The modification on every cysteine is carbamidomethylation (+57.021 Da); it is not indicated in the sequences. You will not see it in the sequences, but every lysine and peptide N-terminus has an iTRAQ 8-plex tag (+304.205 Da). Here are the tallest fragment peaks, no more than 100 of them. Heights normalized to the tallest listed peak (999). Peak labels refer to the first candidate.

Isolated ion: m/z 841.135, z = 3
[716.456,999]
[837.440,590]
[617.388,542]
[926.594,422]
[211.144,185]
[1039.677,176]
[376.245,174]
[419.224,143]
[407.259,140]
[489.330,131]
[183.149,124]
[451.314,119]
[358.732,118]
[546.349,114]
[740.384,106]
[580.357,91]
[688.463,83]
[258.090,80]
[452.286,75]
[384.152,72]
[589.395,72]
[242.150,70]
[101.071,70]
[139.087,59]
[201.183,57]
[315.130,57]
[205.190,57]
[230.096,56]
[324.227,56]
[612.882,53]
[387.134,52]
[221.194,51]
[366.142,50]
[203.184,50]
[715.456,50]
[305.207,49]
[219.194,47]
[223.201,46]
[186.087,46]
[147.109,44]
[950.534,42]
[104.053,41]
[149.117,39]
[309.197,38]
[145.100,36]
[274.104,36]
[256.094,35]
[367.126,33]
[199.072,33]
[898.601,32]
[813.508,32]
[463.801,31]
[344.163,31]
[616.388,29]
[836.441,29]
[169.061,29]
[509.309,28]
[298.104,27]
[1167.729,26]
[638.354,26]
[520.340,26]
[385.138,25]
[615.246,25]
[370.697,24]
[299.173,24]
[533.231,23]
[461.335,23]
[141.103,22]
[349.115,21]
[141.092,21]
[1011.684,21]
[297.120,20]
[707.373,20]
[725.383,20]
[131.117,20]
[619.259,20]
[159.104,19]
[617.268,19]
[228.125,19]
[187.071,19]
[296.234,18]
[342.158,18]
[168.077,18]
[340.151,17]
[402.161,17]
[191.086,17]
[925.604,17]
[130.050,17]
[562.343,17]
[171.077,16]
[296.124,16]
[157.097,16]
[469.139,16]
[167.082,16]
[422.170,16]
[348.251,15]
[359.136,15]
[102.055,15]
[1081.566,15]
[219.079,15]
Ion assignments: 101.071 (Q immonium), 102.055 (E immonium), 104.053 (M immonium), 169.061 (internal GE-H2O), 183.149 (internal PL-CO), 186.087 (internal QG), 187.071 (internal GE), 191.086 (internal SM-CO), 211.144 (internal PL), 219.079 (internal SM), 230.096 (internal PC-CO), 242.150 (internal IQ), 256.094 (internal GES-H2O), 258.090 (internal PC), 274.104 (internal GES), 297.120 (internal QGE-H2O), 315.130 (internal QGE), 324.227 (internal PLI), 348.251 (a1+), 370.697 (y3++), 376.245 (b1+), 402.161 (internal QGES), 419.224 (y4++), 451.314 (y1+), 452.286 (internal PLIQ), 461.335 (a2+), 489.330 (b2+), 546.349 (b3+), 562.343 (y2-H2O+), 580.357 (y2+), 589.395 (a4+), 617.388 (b4+), 688.463 (a5+), 716.456 (b5+), 740.384 (y3+), 813.508 (b6+), 837.440 (y4+), 898.601 (a7+), 926.594 (b7+), 1011.684 (a8+), 1039.677 (b8+), 1081.566 (y6+), 1167.729 (b9+)
Call: AIGAVPLIQGESMIPCEK
Conf.: 99%
Theoretical neutral mass: 2520.3905 Da; Explained intensity: 72%; Backbone bonds with an ion: 14 of 17; Protein match: Cathepsin D (CTSD, X2J1X8); Observed mass: 2520.383 Da; Stretches of unproven order: G10-S12, M13-I14

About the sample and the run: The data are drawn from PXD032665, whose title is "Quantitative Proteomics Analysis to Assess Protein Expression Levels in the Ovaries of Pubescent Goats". The biological material was derived from Capra hircus. Experimental condition: strain: Anhui white goat; material: ovary; itraq mix: prepubertal and pubertal ovaries. The digest was prepared with trypsin. MS used: Q Exactive HF.